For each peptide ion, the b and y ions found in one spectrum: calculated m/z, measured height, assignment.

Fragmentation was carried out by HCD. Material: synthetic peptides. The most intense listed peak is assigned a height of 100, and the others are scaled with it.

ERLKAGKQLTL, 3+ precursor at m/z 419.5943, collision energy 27
(132.10 56) y1
(233.15 31) y2
(264.17 2) b4(2+)
(286.15 6) b2
(299.69 12) b5(2+)
(365.73 3) y7(2+)
(392.25 10) b7(2+)
(399.24 6) b3
(456.27 21) b8(2+)
(512.82 62) b9(2+)
(527.33 19) b4
(563.34 100) b10(2+)
(598.37 3) b5
(655.39 2) b6
(659.41 8) y6
(730.45 6) y7
(783.48 4) b7
(911.54 1) b8

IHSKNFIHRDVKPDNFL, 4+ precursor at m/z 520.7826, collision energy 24
(132.10 38) y1
(251.15 21) b2
(279.17 10) y2
(420.74 3) b7(2+)
(563.31 10) b14(3+)
(601.32 28) b15(3+)
(610.66 34) y15(3+)
(620.83 14) y10(2+)
(650.34 100) b16(3+)
(656.35 28) y16(3+)
(674.37 3) b11(2+)
(677.37 3) y11(2+)

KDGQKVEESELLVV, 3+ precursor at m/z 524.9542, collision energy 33
(118.09 93) y1
(217.15 47) y2
(244.13 9) b2
(393.21 1) b7(2+)
(429.21 7) b4
(457.73 4) b8(2+)
(501.25 6) b9(2+)
(565.77 54) b10(2+)
(622.31 100) b11(2+)
(656.37 22) b6
(665.37 13) y12(2+)
(678.85 29) b12(2+)
(728.39 4) b13(2+)
(785.42 9) b7
(914.46 8) b8
(1001.49 3) b9
(1130.53 6) b10
(1243.62 8) b11

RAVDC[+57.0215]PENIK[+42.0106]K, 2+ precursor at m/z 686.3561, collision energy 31
(147.11 35) y1
(317.22 100) y2
(327.21 6) b3
(350.17 3) b6(2+)
(414.69 8) b7(2+)
(430.30 15) y3
(442.24 87) b4
(471.71 10) b8(2+)
(528.25 8) b9(2+)
(544.35 12) y4
(602.27 39) b5
(613.30 4) b10(2+)
(673.39 1) y5
(770.44 12) y6
(828.37 34) b7
(930.47 28) y7
(942.41 63) b8
(1045.50 3) y8
(1055.49 68) b9
(1215.60 3) y10
(1225.60 41) b10

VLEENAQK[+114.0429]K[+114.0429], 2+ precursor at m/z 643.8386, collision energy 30
(213.16 100) b2
(261.16 45) y1
(342.20 21) b3
(503.29 62) y2
(594.30 33) y8(2+)
(631.35 15) y3
(702.39 30) y4
(816.43 42) y5
(945.47 48) y6
(1074.52 95) y7

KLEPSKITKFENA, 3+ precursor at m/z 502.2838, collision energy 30
(204.10 33) y2
(242.19 17) b2
(371.23 50) b3
(398.75 17) b7(2+)
(411.72 8) y7(2+)
(449.27 8) b8(2+)
(480.21 8) y4
(555.31 33) b5
(567.81 75) y10(2+)
(586.86 8) b10(2+)
(608.30 25) y5
(632.33 25) y11(2+)
(651.38 58) b11(2+)
(683.41 67) b6
(688.87 50) y12(2+)
(708.40 17) b12(2+)
(709.35 100) y6
(822.44 50) y7

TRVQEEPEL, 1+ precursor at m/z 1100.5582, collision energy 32
(258.16 13) b2
(357.22 12) b3
(358.20 27) y3
(485.28 8) b4
(614.33 31) b5
(743.37 100) b6
(969.46 31) b8

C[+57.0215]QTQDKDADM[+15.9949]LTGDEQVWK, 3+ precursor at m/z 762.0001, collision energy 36
(147.11 37) y1
(289.10 62) b2
(333.19 100) y2
(390.14 21) b3
(432.26 18) y3
(474.20 4) b8(2+)
(518.20 4) b4
(531.71 18) b9(2+)
(560.32 13) y4
(605.23 7) b10(2+)
(633.23 5) b5
(689.36 22) y5
(804.39 6) y6
(861.41 57) y7
(876.35 12) b7
(947.39 6) b8
(962.46 69) y8
(998.45 6) y17(2+)
(1062.42 19) b9
(1075.54 19) y9

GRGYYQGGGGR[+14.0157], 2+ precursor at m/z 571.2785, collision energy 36
(189.13 47) y1
(214.13 31) b2
(271.15 5) b3
(299.14 5) b5(2+)
(360.20 15) y4
(417.22 89) y5
(434.21 7) b4
(542.77 6) y10(2+)
(545.28 70) y6
(597.28 22) b5
(708.34 73) y7
(725.34 25) b6
(782.36 16) b7
(839.38 10) b8
(871.41 36) y8
(896.40 26) b9
(928.43 100) y9
(953.42 46) b10

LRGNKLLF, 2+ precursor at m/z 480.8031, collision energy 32
(166.09 26) y1
(270.19 6) b2
(279.17 46) y2
(285.18 6) b5(2+)
(341.72 98) b6(2+)
(392.25 1) y3
(398.26 78) b7(2+)
(441.26 12) b4
(569.35 100) b5
(682.44 99) b6
(691.41 1) y6
(795.52 11) b7

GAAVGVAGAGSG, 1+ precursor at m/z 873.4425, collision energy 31
(129.07 5) b2
(200.10 36) b3
(220.09 9) y3
(291.13 6) y4
(299.17 23) b4
(348.15 18) y5
(356.19 100) b5
(419.19 38) y6
(455.26 48) b6
(518.26 8) y7
(526.30 24) b7
(575.28 15) y8
(583.32 17) b8
(654.36 8) b9
(674.35 7) y9
(711.38 8) b10